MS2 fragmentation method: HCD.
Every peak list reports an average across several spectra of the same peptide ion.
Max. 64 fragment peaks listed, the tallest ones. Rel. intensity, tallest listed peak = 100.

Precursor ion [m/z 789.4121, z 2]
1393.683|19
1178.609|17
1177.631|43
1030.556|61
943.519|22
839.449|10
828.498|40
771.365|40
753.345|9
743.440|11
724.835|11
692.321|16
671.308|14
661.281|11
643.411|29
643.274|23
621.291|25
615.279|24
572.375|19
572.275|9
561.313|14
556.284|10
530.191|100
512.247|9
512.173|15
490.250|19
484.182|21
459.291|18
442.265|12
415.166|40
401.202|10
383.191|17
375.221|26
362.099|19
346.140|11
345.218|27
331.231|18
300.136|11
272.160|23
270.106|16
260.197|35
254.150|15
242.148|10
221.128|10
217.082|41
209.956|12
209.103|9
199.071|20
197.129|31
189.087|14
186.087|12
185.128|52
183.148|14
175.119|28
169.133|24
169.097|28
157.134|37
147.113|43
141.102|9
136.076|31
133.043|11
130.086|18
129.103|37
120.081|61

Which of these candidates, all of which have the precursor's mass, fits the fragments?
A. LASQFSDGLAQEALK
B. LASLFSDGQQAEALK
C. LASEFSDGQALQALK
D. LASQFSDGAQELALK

Final answer: C, LASEFSDGQALQALK.

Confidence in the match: 99%
Annotation:
147.113 → y1+ +K
260.197 → y2+ +L
331.231 → y3+ +A
459.291 → y4+ +Q
572.375 → y5+ +L
643.411 → y6+ +A
828.498 → y8+ +GQ
943.519 → y9+ +D
1030.556 → y10+ +S
1177.631 → y11+ +F
1393.683 → y13+ +SE
185.128 → b2+ +LA
272.160 → b3+ +S
401.202 → b4+ +E
129.103 → y1-H2O+
130.086 → y1-NH3+
442.265 → y4-NH3+
254.150 → b3-H2O+
383.191 → b4-H2O+
157.134 → a2+
120.081 → F immonium